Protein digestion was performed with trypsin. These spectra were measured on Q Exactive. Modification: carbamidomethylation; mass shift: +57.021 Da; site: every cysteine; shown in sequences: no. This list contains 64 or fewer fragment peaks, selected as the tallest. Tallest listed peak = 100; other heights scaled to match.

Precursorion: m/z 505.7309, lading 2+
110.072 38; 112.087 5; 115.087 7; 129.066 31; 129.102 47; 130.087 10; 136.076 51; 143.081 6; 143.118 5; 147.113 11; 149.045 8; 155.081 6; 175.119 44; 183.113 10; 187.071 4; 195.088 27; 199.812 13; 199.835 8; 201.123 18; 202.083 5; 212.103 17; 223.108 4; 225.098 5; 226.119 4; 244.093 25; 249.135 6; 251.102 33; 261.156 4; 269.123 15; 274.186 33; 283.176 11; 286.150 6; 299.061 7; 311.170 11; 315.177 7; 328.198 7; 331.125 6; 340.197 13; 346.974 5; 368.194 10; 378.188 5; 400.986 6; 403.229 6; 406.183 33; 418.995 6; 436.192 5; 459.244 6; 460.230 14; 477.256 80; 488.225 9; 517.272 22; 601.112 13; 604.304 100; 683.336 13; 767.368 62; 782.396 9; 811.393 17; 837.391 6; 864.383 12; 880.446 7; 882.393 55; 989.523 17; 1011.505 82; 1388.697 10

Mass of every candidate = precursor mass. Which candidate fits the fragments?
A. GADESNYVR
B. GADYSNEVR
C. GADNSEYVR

Candidate B, GADYSNEVR. b and y ions matched to peaks: 6 for A, 9 for B and 6 for C.

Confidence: confident
What each peak is:
- 175.119: y1
- 274.186: y2
- 403.229: y3
- 517.272: y4
- 604.304: y5
- 767.368: y6
- 882.393: y7
- 129.066: b2
- 244.093: b3
- 864.383: y7-H2O
- 331.125: SNE internal
- 112.087: imm. R-NH3
- 136.076: imm. Y